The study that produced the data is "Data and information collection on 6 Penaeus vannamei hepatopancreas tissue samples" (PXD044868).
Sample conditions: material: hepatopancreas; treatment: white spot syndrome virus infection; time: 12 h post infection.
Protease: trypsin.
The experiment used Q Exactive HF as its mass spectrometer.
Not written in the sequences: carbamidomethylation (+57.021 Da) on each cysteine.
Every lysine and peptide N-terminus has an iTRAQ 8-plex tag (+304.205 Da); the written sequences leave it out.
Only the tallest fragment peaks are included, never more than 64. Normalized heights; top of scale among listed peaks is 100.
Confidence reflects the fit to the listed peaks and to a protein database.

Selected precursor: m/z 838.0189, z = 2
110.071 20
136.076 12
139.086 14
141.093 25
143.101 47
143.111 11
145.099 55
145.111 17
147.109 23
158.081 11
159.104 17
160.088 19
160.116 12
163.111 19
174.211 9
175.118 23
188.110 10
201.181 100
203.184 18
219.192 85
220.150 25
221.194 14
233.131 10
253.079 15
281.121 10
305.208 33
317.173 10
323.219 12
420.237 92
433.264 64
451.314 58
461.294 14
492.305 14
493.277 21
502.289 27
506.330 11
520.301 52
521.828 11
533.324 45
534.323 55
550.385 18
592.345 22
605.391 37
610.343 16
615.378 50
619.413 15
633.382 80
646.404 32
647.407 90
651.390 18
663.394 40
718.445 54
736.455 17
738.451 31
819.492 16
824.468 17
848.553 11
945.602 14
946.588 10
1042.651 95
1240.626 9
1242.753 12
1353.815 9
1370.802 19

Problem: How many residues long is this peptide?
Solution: Peptide length = 10 residues.

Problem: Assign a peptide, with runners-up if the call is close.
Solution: QSLPPGLQVK
Chance of being right: 0.99

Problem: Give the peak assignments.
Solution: [(451.314, "y1"), (550.385, "y2"), (848.553, "y5"), (945.602, "y6"), (1042.651, "y7"), (521.828, "y7++"), (1242.753, "y9"), (433.264, "b1"), (520.301, "b2"), (633.382, "b3"), (502.289, "b2-H2O"), (615.378, "b3-H2O"), (492.305, "a2"), (605.391, "a3"), (493.277, "internal PPGLQ"), (592.345, "internal PPGLQV")]